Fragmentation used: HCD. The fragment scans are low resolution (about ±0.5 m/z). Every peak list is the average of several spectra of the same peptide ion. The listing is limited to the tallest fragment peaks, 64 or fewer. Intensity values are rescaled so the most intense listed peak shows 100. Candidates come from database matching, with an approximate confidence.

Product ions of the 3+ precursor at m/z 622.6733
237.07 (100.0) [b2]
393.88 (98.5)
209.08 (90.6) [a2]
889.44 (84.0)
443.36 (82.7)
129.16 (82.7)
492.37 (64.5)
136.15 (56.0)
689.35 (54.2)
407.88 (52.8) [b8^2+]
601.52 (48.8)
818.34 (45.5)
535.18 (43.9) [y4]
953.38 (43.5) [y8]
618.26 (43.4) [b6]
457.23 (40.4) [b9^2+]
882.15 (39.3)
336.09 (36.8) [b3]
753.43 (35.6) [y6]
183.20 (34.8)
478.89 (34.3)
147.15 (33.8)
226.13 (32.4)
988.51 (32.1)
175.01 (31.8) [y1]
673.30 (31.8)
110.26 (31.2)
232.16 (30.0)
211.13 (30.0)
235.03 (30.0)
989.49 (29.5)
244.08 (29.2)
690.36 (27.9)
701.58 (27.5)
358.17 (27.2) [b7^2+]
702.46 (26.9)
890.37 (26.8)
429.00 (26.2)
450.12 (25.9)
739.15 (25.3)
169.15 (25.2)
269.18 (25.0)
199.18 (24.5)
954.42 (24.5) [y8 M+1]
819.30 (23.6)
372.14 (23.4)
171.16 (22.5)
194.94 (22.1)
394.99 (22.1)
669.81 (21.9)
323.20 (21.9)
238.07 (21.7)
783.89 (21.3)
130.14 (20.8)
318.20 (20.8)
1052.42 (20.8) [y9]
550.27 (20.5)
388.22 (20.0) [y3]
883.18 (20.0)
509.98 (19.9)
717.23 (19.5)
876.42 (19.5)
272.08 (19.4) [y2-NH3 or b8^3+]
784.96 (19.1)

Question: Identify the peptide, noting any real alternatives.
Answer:
- HVVKPGPVVAEAM(+15.99)FVNR, 0.99